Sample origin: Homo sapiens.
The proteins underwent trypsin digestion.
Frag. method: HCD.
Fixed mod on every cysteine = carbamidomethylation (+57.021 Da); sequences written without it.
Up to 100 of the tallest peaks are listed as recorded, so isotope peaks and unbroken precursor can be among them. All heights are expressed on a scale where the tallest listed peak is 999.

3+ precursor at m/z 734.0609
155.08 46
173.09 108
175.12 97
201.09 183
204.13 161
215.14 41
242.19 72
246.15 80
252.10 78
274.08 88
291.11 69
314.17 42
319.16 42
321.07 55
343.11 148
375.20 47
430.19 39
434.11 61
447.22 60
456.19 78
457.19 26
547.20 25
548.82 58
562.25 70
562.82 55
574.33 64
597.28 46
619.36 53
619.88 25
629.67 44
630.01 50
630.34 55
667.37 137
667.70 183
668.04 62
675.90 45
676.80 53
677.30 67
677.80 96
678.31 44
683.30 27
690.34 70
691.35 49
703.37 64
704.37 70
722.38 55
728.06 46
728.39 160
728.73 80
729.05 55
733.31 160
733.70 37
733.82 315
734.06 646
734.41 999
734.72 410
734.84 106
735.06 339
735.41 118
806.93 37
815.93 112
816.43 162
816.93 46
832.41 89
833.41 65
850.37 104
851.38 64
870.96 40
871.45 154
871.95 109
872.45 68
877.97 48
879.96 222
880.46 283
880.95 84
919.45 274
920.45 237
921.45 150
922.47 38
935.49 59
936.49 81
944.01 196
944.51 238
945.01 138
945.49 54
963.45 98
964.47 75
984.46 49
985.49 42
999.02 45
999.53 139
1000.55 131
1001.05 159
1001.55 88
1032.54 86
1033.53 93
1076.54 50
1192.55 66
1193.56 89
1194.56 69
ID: AEIKQGIREVILCKDQDGK - 0.99
Elemental formula: C93H162N28O31S
Mass error: -3.3 ppm
Intensity explained: 46%
Backbone bonds with an ion: 12 of 18
Taxon: Homo sapiens
Observed mass: 2199.161 Da
Order not fixed by the main ion series: A1-E2, G6-V10, G18-K19
Annotated peaks: 734.06 precursor^3+, 880.46 y15^2+ isotope, 944.51 y16^2+ isotope, 879.96 y15^2+, 944.01 y16^2+, 201.09 b2, 667.70 y17^3+ isotope, 816.43 y14^2+ isotope, 204.13 y2, 728.39 precursor-NH3^3+, 1001.05 y17^2+ isotope, 871.45 y15-NH3^2+, 945.01 y16^2+ 2nd isotope, 667.37 y17^3+, 1000.55 y17^2+, 815.93 y14^2+, 871.95 y15-NH3^2+ isotope, 173.09 a2, 850.37 y7, 963.45 y8, 1001.55 y17^2+ 2nd isotope, 728.73 precursor-NH3^3+ isotope, 690.34 y6, 562.25 y5, 872.45 y15-NH3^2+ 2nd isotope, 851.38 y7 isotope, 668.04 y17^3+ 2nd isotope, 447.22 y4, 935.49 y16-NH3^2+, 729.05 precursor-NH3^3+ 2nd isotope, 630.34 y16^3+ 2nd isotope, 562.82 b10^2+, 619.36 b11^2+, 630.01 y16^3+ isotope, 1076.54 y9, 691.35 y6 isotope, 728.06 precursor-H2O^3+, 816.93 y14^2+ 2nd isotope, 675.90 b12^2+, 999.02 b17^2+, 629.67 y16^3+, 314.17 b3, 319.16 y3, 870.96 y15-H2O^2+, 430.19 y4-NH3